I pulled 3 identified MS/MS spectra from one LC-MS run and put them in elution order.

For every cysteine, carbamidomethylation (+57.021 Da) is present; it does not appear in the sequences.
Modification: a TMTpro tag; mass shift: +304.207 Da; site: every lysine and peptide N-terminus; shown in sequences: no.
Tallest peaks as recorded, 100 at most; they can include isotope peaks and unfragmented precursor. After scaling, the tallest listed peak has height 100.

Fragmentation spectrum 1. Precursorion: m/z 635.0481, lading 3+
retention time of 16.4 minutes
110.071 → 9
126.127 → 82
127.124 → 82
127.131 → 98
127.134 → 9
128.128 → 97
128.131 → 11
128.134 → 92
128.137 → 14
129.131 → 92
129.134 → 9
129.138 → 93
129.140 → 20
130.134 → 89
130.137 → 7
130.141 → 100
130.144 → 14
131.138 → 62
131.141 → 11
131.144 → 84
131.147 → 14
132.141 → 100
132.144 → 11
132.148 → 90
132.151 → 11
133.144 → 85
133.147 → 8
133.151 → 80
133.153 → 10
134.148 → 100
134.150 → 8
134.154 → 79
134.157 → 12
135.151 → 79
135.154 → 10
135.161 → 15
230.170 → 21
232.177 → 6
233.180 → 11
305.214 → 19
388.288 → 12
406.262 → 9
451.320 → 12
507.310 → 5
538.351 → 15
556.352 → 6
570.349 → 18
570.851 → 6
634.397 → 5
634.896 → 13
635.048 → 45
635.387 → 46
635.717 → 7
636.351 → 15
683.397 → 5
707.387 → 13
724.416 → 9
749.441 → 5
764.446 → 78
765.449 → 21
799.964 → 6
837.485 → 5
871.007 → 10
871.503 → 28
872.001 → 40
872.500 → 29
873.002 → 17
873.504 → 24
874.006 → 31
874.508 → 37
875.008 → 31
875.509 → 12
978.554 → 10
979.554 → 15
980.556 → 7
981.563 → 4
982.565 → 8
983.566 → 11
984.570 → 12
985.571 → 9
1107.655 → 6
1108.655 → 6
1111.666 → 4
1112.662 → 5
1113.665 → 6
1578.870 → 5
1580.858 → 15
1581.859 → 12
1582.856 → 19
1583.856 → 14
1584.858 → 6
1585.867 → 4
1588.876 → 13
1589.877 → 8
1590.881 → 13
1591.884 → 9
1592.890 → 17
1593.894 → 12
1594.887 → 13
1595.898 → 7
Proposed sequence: TTEAKPESK (99%)
Bonds covered: 6 of 8 | Source protein: E3 ubiquitin-protein ligase UBR5 (UBR5, O95071)
Peak identities: 134.148: reporter ion | 132.141: reporter ion | 130.141: reporter ion | 127.131: reporter ion | 128.128: reporter ion | 129.138: reporter ion | 128.134: reporter ion | 129.131: reporter ion | 132.148: reporter ion | 130.134: reporter ion | 133.144: reporter ion | 131.144: reporter ion | 126.127: reporter ion | 127.124: reporter ion | 133.151: reporter ion | 134.154: reporter ion | 135.151: reporter ion | 764.446: y4+ | 131.138: reporter ion | 635.387: p+++ M+1 | 635.048: p+++ | 765.449: y4+ M+1 | 129.140: reporter ion | 305.214: whole tag | 570.349: b5++ | 135.161: reporter ion | 538.351: y2+ | 131.147: reporter ion | 128.137: reporter ion | 130.144: reporter ion | 707.387: b4+ | 134.157: reporter ion | 451.320: y1+ | 128.131: reporter ion | 131.141: reporter ion | 132.144: reporter ion | 132.151: reporter ion | 133.153: reporter ion | 135.154: reporter ion | 406.262: b1+ | 127.134: reporter ion | 129.134: reporter ion | 134.150: reporter ion | 133.147: reporter ion | 635.717: p+++ M+2 | 130.137: reporter ion | 570.851: b5++ M+1 | 507.310: b2+ | 683.397: b7++ | 749.441: y8++

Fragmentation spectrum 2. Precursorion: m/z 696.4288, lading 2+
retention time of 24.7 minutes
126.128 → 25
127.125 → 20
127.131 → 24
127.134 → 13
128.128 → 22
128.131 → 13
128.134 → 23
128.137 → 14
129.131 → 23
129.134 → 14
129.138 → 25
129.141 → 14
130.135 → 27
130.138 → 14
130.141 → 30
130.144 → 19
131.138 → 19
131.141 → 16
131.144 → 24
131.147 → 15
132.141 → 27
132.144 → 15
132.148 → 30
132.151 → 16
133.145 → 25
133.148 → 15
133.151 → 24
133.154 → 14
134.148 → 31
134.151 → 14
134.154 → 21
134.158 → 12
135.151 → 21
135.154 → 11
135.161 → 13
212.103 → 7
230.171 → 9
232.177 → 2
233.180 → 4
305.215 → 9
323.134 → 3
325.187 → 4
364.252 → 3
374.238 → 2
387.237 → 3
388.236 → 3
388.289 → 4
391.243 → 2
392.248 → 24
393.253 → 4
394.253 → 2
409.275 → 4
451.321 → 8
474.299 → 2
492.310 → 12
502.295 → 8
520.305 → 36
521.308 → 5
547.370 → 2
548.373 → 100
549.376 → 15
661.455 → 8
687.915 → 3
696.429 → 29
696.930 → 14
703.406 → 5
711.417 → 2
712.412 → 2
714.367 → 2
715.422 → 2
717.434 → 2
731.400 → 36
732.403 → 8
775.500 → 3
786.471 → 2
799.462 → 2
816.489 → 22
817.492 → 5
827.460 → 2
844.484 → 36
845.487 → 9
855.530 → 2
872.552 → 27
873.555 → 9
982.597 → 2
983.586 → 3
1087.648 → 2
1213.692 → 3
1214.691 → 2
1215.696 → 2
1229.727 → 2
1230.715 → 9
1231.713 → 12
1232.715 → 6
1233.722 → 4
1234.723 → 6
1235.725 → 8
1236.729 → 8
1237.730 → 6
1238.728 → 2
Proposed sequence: SQPNIPK (99%)
Bonds covered: 6 of 6 | Source protein: 7-dehydrocholesterol reductase (DHCR7, Q9UBM7)
Peak identities: 548.373: y2+ | 731.400: b4+ | 844.484: b5+ | 520.305: b2+ | 134.148: reporter ion | 132.148: reporter ion | 130.141: reporter ion | 696.429: p++ | 132.141: reporter ion | 872.552: y5+ | 130.135: reporter ion | 129.138: reporter ion | 126.128: reporter ion | 133.145: reporter ion | 131.144: reporter ion | 133.151: reporter ion | 127.131: reporter ion | 392.248: b1+ | 129.131: reporter ion | 128.134: reporter ion | 128.128: reporter ion | 816.489: a5+ | 134.154: reporter ion | 135.151: reporter ion | 127.125: reporter ion | 131.138: reporter ion | 130.144: reporter ion | 132.151: reporter ion | 131.141: reporter ion | 131.147: reporter ion | 132.144: reporter ion | 549.376: y2+ M+1 | 133.148: reporter ion | 129.141: reporter ion | 129.134: reporter ion | 128.137: reporter ion | 134.151: reporter ion | 130.138: reporter ion | 696.930: p++ M+1 | 133.154: reporter ion | 135.161: reporter ion | 128.131: reporter ion | 127.134: reporter ion | 134.158: reporter ion | 492.310: a2+ | 135.154: reporter ion | 305.215: whole tag | 873.555: y5+ M+1 | 845.487: b5+ M+1 | 732.403: b4+ M+1 | 502.295: b2-H2O+ | 451.321: y1+ | 661.455: y3+ | 212.103: internal PN | 703.406: a4+ | 521.308: b2+ M+1 | 817.492: a5+ M+1 | 393.253: b1+ M+1 | 325.187: internal PNI | 983.586: y6-NH3+ | 687.915: p-NH3++ | 364.252: a1+ | 775.500: y4+ | 827.460: b5-NH3+ | 394.253: b1+ M+2 | 855.530: y5-NH3+

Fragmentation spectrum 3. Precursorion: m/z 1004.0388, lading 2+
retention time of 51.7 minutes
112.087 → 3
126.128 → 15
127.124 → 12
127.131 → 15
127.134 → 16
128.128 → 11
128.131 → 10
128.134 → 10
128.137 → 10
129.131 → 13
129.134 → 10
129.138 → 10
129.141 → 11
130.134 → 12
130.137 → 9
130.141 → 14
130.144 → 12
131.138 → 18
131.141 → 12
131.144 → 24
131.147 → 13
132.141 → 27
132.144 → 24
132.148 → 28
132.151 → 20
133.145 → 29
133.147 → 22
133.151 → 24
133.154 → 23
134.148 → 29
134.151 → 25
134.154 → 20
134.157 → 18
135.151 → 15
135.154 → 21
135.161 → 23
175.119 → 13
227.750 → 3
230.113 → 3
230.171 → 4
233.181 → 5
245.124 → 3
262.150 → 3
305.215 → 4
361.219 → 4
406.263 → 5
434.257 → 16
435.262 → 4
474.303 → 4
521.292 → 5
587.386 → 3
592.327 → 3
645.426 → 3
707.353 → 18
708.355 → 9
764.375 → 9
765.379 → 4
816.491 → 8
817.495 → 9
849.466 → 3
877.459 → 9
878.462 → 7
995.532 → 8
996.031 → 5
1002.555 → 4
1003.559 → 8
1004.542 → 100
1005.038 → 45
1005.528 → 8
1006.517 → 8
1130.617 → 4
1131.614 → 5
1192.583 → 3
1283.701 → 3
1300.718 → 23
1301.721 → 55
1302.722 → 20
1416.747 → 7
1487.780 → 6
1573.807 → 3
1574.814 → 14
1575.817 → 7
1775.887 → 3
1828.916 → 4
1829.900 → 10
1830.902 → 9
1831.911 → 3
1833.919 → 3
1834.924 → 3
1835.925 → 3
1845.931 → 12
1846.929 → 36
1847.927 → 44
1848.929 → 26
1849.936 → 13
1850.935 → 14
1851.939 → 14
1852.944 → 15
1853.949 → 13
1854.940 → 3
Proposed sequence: ESADGLQGETQLLVSR (99%)
Bonds covered: 12 of 15 | Source protein: Proliferation marker protein Ki-67 (MKI67, P46013)
Peak identities: 134.148: reporter ion | 133.145: reporter ion | 132.148: reporter ion | 132.141: reporter ion | 134.151: reporter ion | 131.144: reporter ion | 132.144: reporter ion | 133.151: reporter ion | 1300.718: y12+ | 135.161: reporter ion | 133.154: reporter ion | 133.147: reporter ion | 135.154: reporter ion | 134.154: reporter ion | 132.151: reporter ion | 131.138: reporter ion | 134.157: reporter ion | 707.353: b4+ | 434.257: b1+ | 127.134: reporter ion | 126.128: reporter ion | 127.131: reporter ion | 135.151: reporter ion | 130.141: reporter ion | 131.147: reporter ion | 175.119: y1+ | 129.131: reporter ion | 130.144: reporter ion | 131.141: reporter ion | 130.134: reporter ion | 127.124: reporter ion | 128.128: reporter ion | 129.141: reporter ion | 128.137: reporter ion | 129.138: reporter ion | 129.134: reporter ion | 128.134: reporter ion | 128.131: reporter ion | 130.137: reporter ion | 764.375: b5+ | 877.459: b6+ | 708.355: b4+ M+1 | 817.495: y7+ M+1 | 816.491: y7+ | 995.532: p-NH3++ | 878.462: b6+ M+1 | 521.292: b2+ | 1131.614: y10+ M+1 | 996.031: p-NH3++ M+1 | 406.263: a1+ | 474.303: y4+ | 1130.617: y10+ | 305.215: whole tag | 361.219: y3+ | 435.262: b1+ M+1 | 765.379: b5+ M+1 | 1573.807: y15+ | 262.150: y2+ | 849.466: a6+ | 1283.701: y12-NH3+ | 592.327: b3+ | 112.087: Imm-R-NH3 | 587.386: y5+ | 245.124: y2-NH3+

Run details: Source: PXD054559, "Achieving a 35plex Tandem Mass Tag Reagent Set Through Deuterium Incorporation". Sample source (organism): Homo sapiens. Sample conditions: material: cells. enzyme=trypsin. Fragmented using HCD.